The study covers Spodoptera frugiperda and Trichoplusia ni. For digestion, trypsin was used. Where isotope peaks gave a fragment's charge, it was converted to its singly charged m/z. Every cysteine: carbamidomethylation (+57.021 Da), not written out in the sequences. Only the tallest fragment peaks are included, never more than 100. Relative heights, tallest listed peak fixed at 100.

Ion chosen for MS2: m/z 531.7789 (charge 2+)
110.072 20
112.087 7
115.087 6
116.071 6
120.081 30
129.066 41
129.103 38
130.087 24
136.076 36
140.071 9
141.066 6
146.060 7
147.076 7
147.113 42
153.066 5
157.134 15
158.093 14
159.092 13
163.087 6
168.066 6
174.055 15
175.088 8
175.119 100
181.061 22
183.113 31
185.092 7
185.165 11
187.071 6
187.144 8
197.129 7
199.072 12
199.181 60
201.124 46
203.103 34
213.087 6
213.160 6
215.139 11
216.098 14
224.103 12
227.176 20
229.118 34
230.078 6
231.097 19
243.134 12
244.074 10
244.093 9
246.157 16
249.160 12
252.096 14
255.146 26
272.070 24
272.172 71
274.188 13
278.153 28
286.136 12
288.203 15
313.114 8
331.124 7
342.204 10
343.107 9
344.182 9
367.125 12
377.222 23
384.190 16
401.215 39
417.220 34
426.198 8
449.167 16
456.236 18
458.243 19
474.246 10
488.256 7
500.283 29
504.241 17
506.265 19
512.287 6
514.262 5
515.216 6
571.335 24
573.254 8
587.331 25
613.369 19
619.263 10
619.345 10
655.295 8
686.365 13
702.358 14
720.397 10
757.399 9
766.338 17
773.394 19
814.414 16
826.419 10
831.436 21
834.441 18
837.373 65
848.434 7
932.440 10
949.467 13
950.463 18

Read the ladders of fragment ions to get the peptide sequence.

Precursor m/z 531.7789 at 2+ works out to 1061.543 Da neutral mass.

From the C-terminus, the y series, with water plus one proton (19.018) as its origin:
y1 147.113: +128.095 = K
y2 278.153: +131.040 = M
y3 377.222: +99.069 = V
y4 506.265: +129.043 = E
y5 619.345: +113.080 = L/I
y6 720.397: +101.052 = T
y7 834.441: +114.044 = N
y8 949.467: +115.026 = D
MH+ exceeds the last y ion by 113.08, corresponding to L/I

Answer: the peptide is LDNTLEVMK, with calculated mass 1061.543 Da. The masses do not tell L from I, so that choice is not read from the ladders.

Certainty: 0.99
Peak assignments: 129.103 [y1-18], 130.087 [y1-17], 147.113 [y1], 201.124 [a2], 229.118 [b2], 278.153 [y2], 377.222 [y3], 426.198 [b4-18], 488.256 [y4-18], 506.265 [y4], 619.345 [y5], 720.397 [y6], 834.441 [y7], 932.440 [y8-17], 949.467 [y8]